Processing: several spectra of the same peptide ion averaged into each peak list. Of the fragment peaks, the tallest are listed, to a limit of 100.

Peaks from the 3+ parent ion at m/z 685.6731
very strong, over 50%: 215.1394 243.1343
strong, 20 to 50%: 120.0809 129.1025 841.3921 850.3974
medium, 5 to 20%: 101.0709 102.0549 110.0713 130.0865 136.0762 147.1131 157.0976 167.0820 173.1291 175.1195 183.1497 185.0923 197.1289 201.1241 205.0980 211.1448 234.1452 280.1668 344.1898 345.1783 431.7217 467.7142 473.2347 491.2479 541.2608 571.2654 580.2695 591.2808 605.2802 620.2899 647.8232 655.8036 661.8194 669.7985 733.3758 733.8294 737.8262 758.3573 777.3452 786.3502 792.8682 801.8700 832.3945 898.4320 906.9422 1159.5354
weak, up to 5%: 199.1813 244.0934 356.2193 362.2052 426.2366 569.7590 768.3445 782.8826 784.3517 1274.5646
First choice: LELPSLQDFGALLEEQSK, carrying a potassium ion in place of a proton (+37.956 Da) at an undetermined site
Reliability: 0.99
Source protein: Pyruvate dehydrogenase E1 component (aceE, P0AFG8)
Residues: 474-491
Protein's organism: Escherichia coli
Fragment annotation: 101.0709 imm Q, 102.0549 imm E, 120.0809 imm F, 129.1025 y1-H2O, 130.0865 y1-NH3, 147.1131 y1, 157.0976 int PS-CO, 167.0820 int PS-H2O, 173.1291 int SL-CO, 183.1497 int LP-CO, 185.0923 int PS, 201.1241 int SL, 205.0980 int FG, 211.1448 int LP, 215.1394 a2, 234.1452 y2, 243.1343 b2, 344.1898 y3-H2O, 345.1783 y3-NH3, 356.2193 b3, 362.2052 y3, 426.2366 int PSLQ, 473.2347 y4-H2O, 491.2479 y4, 620.2899 y5, 733.3758 y6, 758.3573 y13++, 792.8682 y14-H2O++, 801.8700 y14++, 841.3921 y15-H2O++, 850.3974 y15++, 898.4320 y16-NH3++, 906.9422 y16++, 1274.5646 y11

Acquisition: This one is from Escherichia coli. Precursor fragmentation: HCD.